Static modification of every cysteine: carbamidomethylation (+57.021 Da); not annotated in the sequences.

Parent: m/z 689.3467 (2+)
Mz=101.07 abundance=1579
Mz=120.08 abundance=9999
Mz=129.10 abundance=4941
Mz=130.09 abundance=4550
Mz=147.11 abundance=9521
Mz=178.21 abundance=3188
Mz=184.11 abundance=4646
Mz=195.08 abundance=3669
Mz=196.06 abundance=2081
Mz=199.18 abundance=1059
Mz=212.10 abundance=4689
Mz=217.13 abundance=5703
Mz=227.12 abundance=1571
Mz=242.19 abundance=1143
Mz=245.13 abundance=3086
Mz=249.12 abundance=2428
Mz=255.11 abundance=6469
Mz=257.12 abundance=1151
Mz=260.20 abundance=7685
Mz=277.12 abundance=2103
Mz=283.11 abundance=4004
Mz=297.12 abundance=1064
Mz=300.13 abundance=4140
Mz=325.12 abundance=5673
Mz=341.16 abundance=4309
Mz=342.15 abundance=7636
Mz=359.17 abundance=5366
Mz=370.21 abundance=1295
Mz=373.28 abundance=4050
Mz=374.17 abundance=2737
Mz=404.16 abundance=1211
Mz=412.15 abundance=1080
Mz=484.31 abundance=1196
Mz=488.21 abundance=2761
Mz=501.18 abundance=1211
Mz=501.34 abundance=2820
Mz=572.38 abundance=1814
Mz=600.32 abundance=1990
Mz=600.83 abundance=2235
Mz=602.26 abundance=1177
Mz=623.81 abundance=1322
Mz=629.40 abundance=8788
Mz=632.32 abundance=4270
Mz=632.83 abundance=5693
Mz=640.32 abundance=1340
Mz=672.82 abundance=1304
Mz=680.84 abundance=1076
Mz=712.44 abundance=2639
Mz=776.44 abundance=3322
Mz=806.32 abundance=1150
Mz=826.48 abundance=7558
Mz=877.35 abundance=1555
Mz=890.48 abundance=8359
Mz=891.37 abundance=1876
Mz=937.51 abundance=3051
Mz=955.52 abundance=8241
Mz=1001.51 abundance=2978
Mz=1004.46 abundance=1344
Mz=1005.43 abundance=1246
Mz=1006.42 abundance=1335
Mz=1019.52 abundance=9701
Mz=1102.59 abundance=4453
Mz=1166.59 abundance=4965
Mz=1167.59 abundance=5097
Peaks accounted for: 147.11 = y1 +K, 260.20 = y2 +L, 373.28 = y3 +L, 501.34 = y4 +Q, 572.38 = y5 +A, 629.40 = y6 +G, 776.44 = y7 +M(ox), 890.48 = y8 +N, 1019.52 = y9 +E, 1166.59 = y10 +F, 632.32 = y11²⁺ +P, 212.10 = b2 +NP, 359.17 = b3 +F, 488.21 = b4 +E, 602.26 = b5 +N, 806.32 = b7 +M(ox)G, 877.35 = b8 +A, 129.10 = y1-H2O, 130.09 = y1-NH3, 242.19 = y2-H2O, 484.31 = y4-NH3, 712.44 = y7-CH4SO, 826.48 = y8-CH4SO, 955.52 = y9-CH4SO, 1001.51 = y9-H2O, 1102.59 = y10-CH4SO, 600.32 = y11-CH4SO²⁺, 623.81 = y11-NH3²⁺, 195.08 = b2-NH3, 341.16 = b3-H2O, 342.15 = b3-NH3, 1167.59 = b11-CH4SO, 184.11 = a2, 217.13 = internal PF-CO, 245.13 = internal PF, 249.12 = internal FE-CO, 257.12 = internal GAQ, 277.12 = internal FE, 370.21 = internal GAQL, 374.17 = internal PFE, 404.16 = internal M(ox)GAQ, 101.07 = Imm-Q, 120.08 = Imm-F, 600.83 = y11-CH4SO²⁺ iso1, 632.83 = y11²⁺ iso1
Shortlist: {"NPFENM(ox)GAQLLK": "99%"}
Modified residues: oxidation on M6; Chemical formula: C60H96N16O19S; Calculated mass: 1376.6758 Da; Intensity explained: 81%; Bond coverage: 11 of 11; Stretches of unproven order: none

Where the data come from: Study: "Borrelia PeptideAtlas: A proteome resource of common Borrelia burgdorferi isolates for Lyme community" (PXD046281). Sample: Borreliella burgdorferi. Conditions of this sample: run type: fraction series; strain: B31-5A4; extract: total proteome, high pH reversed-phase fractionation; fraction: fraction 1.